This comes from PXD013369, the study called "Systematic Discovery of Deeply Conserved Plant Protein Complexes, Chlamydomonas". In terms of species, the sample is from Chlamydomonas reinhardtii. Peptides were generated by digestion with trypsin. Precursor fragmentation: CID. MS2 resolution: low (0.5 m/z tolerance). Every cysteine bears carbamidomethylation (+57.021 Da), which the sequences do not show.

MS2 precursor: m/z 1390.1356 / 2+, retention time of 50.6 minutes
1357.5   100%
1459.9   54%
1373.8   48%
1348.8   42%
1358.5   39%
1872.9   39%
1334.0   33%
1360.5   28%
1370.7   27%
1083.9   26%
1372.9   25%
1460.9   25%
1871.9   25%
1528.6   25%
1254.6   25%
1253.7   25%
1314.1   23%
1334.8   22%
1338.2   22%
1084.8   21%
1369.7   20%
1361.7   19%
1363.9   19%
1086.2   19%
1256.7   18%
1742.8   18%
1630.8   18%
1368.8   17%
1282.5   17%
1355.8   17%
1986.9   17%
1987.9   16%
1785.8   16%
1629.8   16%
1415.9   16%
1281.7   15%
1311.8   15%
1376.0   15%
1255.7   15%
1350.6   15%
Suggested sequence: GGHQLVAMDELMEDEELQALHEER (confidence 0.60)
Neutral mass: 2778.257 Da
Assigned peaks: 1253.7 -> y10 | 1254.6 -> a12 | 1282.5 -> b12 | 1350.6 -> y11-H2O | 1361.7 -> y23++ | 1368.8 -> y11